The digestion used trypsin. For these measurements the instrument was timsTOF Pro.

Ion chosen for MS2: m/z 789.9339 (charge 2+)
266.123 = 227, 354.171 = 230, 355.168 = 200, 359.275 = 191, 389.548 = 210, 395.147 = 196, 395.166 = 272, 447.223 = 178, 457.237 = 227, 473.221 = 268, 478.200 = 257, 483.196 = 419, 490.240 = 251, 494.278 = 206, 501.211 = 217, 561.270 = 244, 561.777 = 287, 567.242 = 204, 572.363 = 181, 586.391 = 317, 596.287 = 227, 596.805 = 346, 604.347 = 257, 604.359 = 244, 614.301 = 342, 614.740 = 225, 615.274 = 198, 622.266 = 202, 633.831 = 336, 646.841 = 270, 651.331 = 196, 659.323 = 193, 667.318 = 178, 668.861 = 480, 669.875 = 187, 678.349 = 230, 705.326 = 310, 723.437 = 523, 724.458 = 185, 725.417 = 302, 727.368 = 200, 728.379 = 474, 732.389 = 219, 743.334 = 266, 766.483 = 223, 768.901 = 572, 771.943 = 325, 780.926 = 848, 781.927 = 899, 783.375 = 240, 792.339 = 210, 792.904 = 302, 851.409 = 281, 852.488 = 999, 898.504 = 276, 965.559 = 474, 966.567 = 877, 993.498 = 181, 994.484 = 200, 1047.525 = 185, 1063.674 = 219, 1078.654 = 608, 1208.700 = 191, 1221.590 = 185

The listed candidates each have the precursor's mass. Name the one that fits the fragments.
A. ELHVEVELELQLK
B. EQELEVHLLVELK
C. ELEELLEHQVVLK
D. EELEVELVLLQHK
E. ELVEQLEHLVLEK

Candidate C. Looking at matched b and y ions, we get 1 for A, 1 for B, 11 for C, 4 for D and 1 for E.

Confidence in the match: very strong
Assigned peaks:
586.391: y5+
723.437: y6+
852.488: y7+
965.559: y8+
1078.654: y9+
604.359: y10++
668.861: y11++
725.417: y12++
501.211: b4+
614.301: b5+
727.368: b6+
993.498: b8+
561.270: b9++
354.171: b3-H2O+
483.196: b4-H2O+
596.287: b5-H2O+
651.331: b11-H2O++
473.221: a4+
780.926: prec-H2O++
395.166: internal EHQ
561.777: b9++ isotope